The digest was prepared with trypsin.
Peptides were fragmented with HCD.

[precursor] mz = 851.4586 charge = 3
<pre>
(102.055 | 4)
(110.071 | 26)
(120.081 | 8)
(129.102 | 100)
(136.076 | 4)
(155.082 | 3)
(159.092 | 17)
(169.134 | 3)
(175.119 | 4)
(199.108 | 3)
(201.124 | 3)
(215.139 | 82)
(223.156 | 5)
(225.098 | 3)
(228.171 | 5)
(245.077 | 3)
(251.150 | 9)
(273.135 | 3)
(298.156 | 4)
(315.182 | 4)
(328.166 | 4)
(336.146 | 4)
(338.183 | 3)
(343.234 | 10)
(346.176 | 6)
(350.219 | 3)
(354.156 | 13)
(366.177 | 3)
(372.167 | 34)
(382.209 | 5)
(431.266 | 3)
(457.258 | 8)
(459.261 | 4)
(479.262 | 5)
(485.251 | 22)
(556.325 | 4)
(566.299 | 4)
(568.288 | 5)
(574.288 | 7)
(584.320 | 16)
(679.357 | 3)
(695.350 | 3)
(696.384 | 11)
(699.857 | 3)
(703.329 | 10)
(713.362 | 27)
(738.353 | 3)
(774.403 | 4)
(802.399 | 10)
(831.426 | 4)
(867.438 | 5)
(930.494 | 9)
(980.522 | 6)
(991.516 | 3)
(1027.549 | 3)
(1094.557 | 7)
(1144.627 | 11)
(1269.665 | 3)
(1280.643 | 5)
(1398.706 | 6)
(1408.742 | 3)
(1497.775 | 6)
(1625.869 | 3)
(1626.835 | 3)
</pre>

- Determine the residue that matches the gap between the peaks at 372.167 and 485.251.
  Taking the difference yields 113.084, in agreement with leucine or isoleucine (L/I), residue mass 113.084.

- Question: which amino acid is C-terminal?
  Valine (V).

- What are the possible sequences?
  FSHLVEPGLNWKPTFIDEVKPV (confidence 99%)

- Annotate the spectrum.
  102.055 (imm E), 110.071 (imm H), 120.081 (imm F), 155.082 (internal PG), 159.092 (imm W), 199.108 (internal PT), 215.139 (y2), 223.156 (internal HL-CO), 225.098 (internal SH), 228.171 (internal VK), 245.077 (internal DE), 251.150 (internal HL), 315.182 (internal WK), 328.166 (internal PTF-H2O), 338.183 (internal SHL), 343.234 (y3), 346.176 (internal PTF), 350.219 (internal HLV), 354.156 (b3-H2O), 372.167 (b3), 382.209 (internal PGLN), 457.258 (a4), 459.261 (internal PTFI), 479.262 (internal HLVE), 485.251 (b4), 556.325 (a5), 568.288 (internal PGLNW), 574.288 (internal PTFID), 584.320 (b5), 695.350 (b6-H2O), 696.384 (internal PGLNWK), 703.329 (internal PTFIDE), 713.362 (b6), 867.438 (b8), 980.522 (b9), 991.516 (b17(2+)), 1094.557 (b10), 1144.627 (y10), 1280.643 (b11), 1408.742 (b12)

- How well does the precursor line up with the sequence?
  Calculation gives m/z 851.4564, hence an error of +2.5 ppm.

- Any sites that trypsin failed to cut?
  None present.